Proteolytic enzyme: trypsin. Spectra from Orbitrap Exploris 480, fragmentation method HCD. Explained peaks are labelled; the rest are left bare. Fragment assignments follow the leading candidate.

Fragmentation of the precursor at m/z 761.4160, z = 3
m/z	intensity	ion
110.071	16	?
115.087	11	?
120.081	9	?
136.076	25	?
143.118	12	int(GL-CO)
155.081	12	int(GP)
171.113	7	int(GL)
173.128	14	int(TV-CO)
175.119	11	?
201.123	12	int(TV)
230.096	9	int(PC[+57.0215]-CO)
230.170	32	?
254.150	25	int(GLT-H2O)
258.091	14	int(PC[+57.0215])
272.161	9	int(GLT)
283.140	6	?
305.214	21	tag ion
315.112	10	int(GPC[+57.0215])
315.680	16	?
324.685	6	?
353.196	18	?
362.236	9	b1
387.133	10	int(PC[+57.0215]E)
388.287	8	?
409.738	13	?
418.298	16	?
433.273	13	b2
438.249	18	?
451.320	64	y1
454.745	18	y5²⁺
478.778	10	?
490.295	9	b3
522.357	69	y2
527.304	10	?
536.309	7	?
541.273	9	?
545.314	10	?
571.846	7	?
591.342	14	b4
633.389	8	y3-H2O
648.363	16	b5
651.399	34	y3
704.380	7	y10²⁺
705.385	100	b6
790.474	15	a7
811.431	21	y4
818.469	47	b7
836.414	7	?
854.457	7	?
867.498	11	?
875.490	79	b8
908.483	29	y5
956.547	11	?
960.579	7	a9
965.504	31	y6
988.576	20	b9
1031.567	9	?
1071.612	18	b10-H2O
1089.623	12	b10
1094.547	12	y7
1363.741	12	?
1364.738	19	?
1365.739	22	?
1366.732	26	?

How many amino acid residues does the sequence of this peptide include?
The peptide is 18 residues long.

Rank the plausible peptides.
[+304.2071]-GAGTGGLGLTVEGPC[+57.0215]EAK[+304.2071] (0.99)

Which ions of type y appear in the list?
y1, y2, y3, y4, y5, y6, y7 and y10.

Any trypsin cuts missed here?
It has none.

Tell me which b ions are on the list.
b1, b2, b3, b4, b5, b6, b7, b8, b9 and b10.

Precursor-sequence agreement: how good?
The computed m/z is 761.4151; the error is therefore +1.2 ppm.